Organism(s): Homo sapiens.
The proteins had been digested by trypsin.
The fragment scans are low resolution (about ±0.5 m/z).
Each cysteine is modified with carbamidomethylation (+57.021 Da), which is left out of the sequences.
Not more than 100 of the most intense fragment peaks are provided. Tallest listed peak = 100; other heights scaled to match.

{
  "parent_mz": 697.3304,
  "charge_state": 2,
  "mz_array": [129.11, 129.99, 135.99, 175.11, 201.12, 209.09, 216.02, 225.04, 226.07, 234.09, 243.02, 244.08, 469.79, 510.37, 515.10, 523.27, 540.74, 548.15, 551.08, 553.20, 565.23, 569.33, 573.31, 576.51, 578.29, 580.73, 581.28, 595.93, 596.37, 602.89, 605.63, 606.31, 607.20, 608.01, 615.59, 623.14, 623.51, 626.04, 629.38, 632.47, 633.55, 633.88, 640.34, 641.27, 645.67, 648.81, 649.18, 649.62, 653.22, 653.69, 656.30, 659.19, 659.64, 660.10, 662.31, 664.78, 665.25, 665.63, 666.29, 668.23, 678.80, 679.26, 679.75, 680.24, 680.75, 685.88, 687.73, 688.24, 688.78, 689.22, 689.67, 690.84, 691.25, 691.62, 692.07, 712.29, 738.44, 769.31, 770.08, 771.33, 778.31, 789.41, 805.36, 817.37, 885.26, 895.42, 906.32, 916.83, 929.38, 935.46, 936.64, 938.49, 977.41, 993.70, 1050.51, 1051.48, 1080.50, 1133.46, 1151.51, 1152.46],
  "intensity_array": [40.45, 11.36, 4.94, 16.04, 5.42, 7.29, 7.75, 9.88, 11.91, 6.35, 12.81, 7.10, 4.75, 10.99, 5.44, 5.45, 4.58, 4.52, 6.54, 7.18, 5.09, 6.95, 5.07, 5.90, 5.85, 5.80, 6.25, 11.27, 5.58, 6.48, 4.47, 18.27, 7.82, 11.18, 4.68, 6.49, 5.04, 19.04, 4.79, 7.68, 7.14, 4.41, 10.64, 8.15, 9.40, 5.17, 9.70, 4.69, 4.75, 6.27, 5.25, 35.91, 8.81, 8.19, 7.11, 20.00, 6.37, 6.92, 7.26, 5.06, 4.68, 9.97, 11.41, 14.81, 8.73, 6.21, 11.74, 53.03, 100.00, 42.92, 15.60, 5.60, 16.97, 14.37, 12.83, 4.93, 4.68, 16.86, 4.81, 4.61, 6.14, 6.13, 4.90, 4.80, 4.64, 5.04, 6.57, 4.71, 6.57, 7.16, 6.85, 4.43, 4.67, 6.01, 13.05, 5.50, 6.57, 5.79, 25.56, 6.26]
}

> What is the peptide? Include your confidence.
  NKTDGCHAYLSK - 99%

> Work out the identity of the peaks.
129.11 (y1-H2O), 135.99 (imm(Y)), 225.04 (b2-H2O), 226.07 (b2-NH3), 234.09 (y2), 243.02 (b2), 510.37 (y4), 581.28 (y5), 640.34 (y11++), 659.19 (b6-NH3), 688.78 (parent-H2O++), 935.46 (y8), 1050.51 (y9), 1051.48 (y9 isotope), 1133.46 (y10-H2O), 1151.51 (y10), 1152.46 (y10 isotope)

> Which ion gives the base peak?
Peak at m/z 688.78, assigned parent-H2O++: the whole peptide after loss of water.

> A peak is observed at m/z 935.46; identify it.
The signal at m/z 935.46 is annotated y8: the last 8 residues (GCHAYLSK), charge 1+.